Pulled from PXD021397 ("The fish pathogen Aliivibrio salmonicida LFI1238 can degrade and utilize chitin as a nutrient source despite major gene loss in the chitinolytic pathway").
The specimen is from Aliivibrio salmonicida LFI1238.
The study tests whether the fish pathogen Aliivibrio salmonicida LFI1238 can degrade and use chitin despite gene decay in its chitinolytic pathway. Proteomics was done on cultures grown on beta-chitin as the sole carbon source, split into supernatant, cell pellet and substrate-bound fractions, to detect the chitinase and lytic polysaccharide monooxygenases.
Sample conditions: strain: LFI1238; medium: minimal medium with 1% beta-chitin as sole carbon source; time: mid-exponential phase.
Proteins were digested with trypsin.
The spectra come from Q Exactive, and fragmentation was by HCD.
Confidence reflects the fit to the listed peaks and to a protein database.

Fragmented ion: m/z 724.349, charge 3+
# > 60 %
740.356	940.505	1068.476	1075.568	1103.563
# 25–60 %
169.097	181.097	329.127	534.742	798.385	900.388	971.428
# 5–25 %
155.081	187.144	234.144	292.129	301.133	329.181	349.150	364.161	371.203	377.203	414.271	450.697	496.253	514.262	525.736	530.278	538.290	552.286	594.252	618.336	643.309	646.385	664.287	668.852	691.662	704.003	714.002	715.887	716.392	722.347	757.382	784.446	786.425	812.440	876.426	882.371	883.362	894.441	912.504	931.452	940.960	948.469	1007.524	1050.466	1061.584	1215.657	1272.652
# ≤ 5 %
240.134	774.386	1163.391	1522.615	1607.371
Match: YQGIRPAPGYPAC(cam)PEHTEK
Match probability: 99%
PTMs: carbamidomethylation on C13; Calculated mass: 2170.0266 Da; Backbone bonds with an ion: 12 of 18; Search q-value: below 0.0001; Protein's organism: Aliivibrio salmonicida; Observed mass: 2170.025 Da
Peaks accounted for: int. PG 155.081; int. PA 169.097; b2 292.129; int. PAC(cam) 329.127; b3 349.150; int. PEH 364.161; y3 377.203; y7++ 450.697; y4-H2O 496.253; y4 514.262; y9-H2O++ 525.736; y9++ 534.742; b10++ 552.286; int. PEHTE 594.252; b5 618.336; y5 643.309; y6-H2O 722.347; y6 740.356; b7 786.425; y7-H2O 882.371; y7-NH3 883.362; y7 900.388; a9 912.504; y17-H2O++ 931.452; b9 940.505; y8 971.428; y9-H2O 1050.466; y9 1068.476; a10 1075.568; b10 1103.563